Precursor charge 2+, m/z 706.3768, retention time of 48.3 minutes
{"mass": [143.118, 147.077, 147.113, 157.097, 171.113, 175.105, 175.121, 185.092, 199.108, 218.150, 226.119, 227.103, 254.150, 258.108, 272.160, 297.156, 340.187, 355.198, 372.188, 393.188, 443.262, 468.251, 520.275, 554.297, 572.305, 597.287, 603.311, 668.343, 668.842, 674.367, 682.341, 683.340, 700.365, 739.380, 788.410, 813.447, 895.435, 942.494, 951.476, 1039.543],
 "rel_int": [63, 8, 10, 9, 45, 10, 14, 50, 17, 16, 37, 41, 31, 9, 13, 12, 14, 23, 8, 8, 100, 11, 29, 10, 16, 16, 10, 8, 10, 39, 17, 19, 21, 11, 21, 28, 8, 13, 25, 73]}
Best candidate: AVTTPEIQEPQAK, confident, 99%
Chemical formula: C61H102N16O22
Explained intensity: 74%
Backbone bonds with an ion: 10 of 12
From protein: MARCKS-related protein (MARCKSL1, A0A9L0T312)
Residues the ladder does not order: A1-V2, P10-Q11
Peak annotations: a2 = 143.118; y1 = 147.113; b2 = 171.113; int. TP = 199.108; y2 = 218.150; int. PQ = 226.119; int. PE = 227.103; b3-H2O = 254.150; int. QE = 258.108; b3 = 272.160; int. PQA = 297.156; int. PEI = 340.187; b4-H2O = 355.198; y4 = 443.262; y9++ = 520.275; y5-H2O = 554.297; y5 = 572.305; int. PEIQE = 597.287; y6-NH3 = 683.340; y6 = 700.365; y7 = 813.447; y8 = 942.494; b9-H2O = 951.476; y9 = 1039.543

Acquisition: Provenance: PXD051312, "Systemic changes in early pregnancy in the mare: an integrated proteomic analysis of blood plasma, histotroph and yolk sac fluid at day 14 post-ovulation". Species of origin: Equus caballus. Protease: trypsin. The experiment used HCD for fragmentation.